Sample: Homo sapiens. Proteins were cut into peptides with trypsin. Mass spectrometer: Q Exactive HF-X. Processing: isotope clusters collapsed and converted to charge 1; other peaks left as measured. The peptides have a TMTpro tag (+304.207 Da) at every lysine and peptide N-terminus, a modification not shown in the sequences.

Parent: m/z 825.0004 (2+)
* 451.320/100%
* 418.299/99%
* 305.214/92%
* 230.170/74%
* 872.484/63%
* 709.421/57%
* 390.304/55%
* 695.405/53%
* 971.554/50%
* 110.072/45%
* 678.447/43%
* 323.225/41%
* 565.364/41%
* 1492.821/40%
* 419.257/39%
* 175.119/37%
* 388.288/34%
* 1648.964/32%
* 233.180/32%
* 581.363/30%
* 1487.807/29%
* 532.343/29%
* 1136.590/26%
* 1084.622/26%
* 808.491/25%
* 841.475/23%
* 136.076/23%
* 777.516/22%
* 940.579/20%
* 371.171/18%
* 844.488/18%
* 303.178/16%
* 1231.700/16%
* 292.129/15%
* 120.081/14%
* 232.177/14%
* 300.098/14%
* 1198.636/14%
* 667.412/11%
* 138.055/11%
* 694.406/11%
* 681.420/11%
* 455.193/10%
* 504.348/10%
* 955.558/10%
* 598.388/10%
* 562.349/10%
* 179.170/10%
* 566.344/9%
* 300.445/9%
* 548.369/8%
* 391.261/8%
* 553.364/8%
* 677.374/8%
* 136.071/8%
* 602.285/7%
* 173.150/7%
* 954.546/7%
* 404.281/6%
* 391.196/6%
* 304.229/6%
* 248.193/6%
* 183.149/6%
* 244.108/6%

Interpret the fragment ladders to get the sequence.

The precursor sits at m/z 825.0004 with charge 2+, so the neutral mass is 1647.986 Da.

y series from the C-terminal end, starting value H2O + H+ (19.018):
y1 451.320: +432.302 = K(+304.21)
y2 565.364: +114.044 = N
y3 678.447: +113.083 = L/I
y4 777.516: +99.069 = V
y5 940.579: +163.063 = Y
y7 1231.700: +291.121 = a gap (could be Q + Y, in either order)
Last y -> MH+ (whole peptide): 417.29 = L/I with the terminal +304.21

b ions in order from the N-terminus, measured from a proton (1.007):
b1 418.299: +417.292 = L/I with the terminal +304.21
b2 581.363: +163.064 = Y
b3 709.421: +128.058 = Q
b4 872.484: +163.063 = Y
b5 971.554: +99.070 = V
Difference between MH+ less water and the last b ion: 659.43 = a stretch of undetermined residues

Sequence matched: IYQYVINK (theoretical mass 1647.985 Da). These steps cannot tell L from I.

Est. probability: 99%
Fragment annotation:
ion	m/z
immonium Y	136.076
int YQ	292.129
cleaved tag	305.214
a1	390.304
int QYV	391.196
b1	418.299
y1	451.320
int YQY	455.193
a2	553.364
y2	565.364
b2	581.363
y3	678.447
a3	681.420
b3	709.421
y4	777.516
a4	844.488
b4	872.484
y5	940.579
b5	971.554
y7	1231.700